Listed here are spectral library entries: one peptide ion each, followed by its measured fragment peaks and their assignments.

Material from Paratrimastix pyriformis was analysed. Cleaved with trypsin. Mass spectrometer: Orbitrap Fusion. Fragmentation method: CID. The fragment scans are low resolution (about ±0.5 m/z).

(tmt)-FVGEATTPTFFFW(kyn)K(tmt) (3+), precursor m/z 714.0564
230.3 3
267.2 2
295.1 3
328.5 7
346.3 5
376.3 36 y1+
377.2 11
408.7 8
430.9 3
450.4 4
459.5 38 b7-H2O++
465.1 3
468.3 3 b7++
469.2 3
473.3 11
474.3 2
477.7 3
486.2 2
493.2 7
495.6 2
504.6 8
507.9 2
511.3 3
548.3 4 y2-H2O+
549.3 11 y2-NH3+
555.0 4
558.6 19
565.4 2
566.4 68 y2+
567.4 24
594.4 20 y7-H2O++
595.4 3
603.7 87 y7++
612.2 2
617.9 3
622.9 5
623.6 4
632.1 100 b10-H2O++
633.3 4
634.3 2
640.9 22 b10++
643.5 3
654.0 10 y8++
661.0 10
662.4 9 b4+
663.5 4 b4+ iso1
674.5 5
678.5 4
681.1 2
683.1 3
684.2 3
689.5 7
690.2 3
691.9 5
693.6 6
695.3 12 y9-H2O++ or y3-H2O+
696.5 13
702.3 42
703.5 7
704.4 6
705.6 12 b11-H2O++
724.8 8
733.4 14 b5+
734.3 2 b5+ iso1
735.3 6
739.5 3
766.3 3
768.1 14
779.1 8 b12-H2O++
780.0 2
788.1 35 b12++
794.6 3
816.4 6 b6-H2O+
824.5 4
830.5 7
831.4 3
834.4 11 b6+
835.5 5 b6+ iso1
842.4 3
843.3 2
860.4 27 y4+
861.5 15 y4+ iso1
917.6 10 b7-H2O+
918.6 6 b7-H2O+ iso1
934.3 2
935.5 54 b7+
936.6 34 b7+ iso1
937.7 6
1008.5 3
1115.7 3
1116.8 5
1133.7 7 b9+
1134.7 4 b9+ iso1
1188.7 2
1205.8 12 y7+
1206.7 10 y7+ iso1
1207.7 3
1280.8 5 b10+
1281.8 6
1427.9 3
Assignment confidence: strong, 90%

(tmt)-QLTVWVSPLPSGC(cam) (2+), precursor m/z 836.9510
315.6 3
376.4 3
420.2 71 y4+
421.2 3 y4+ iso1
473.1 2
477.3 3
499.1 3
529.2 3
557.1 3
560.4 3
569.0 3
625.7 3
627.2 5
630.2 37 y6+
631.3 4 y6+ iso1
632.0 3
653.2 3
671.3 35 b4+
672.5 3 b4+ iso1
675.5 5
677.0 2
687.1 4
700.0 3
705.4 3
709.3 2
717.3 83 y7+
718.4 13 y7+ iso1
721.1 3
721.8 4
726.2 3
727.9 6
737.4 3
741.1 4
753.8 3
755.6 2
761.2 3
762.3 2
765.7 4
769.7 6
778.2 4
778.9 4
782.4 3
792.1 4
793.0 2
798.2 7
801.7 6
805.0 5
806.1 4
816.3 13 y8+
817.2 5 y8+ iso1
818.8 3
819.7 8
821.2 4
825.0 3
826.0 4
826.7 5
827.3 4
828.0 15 p-H2O++
841.8 3
857.5 14 b5+
858.4 2 b5+ iso1
859.0 3
870.4 8
872.2 2
882.2 3
883.4 2
900.6 9
921.6 5
934.6 3
944.7 6
952.6 5
955.6 4
956.6 100 b6+
957.8 12
987.0 4
997.8 3
999.1 3
1002.5 28 y9+
1004.0 6
1005.1 3
1015.7 3
1026.8 2
1027.5 3
1035.6 3
1036.8 5
1043.7 35 b7+
1044.8 6 b7+ iso1
1054.4 2
1066.2 6
1083.7 4
1099.6 3
1147.5 3
1177.4 3
1187.9 3
1253.1 6
1253.8 73 b9+
1254.8 9 b9+ iso1
1255.7 3
1438.1 4
1495.1 5
Assignment confidence: very strong, 99%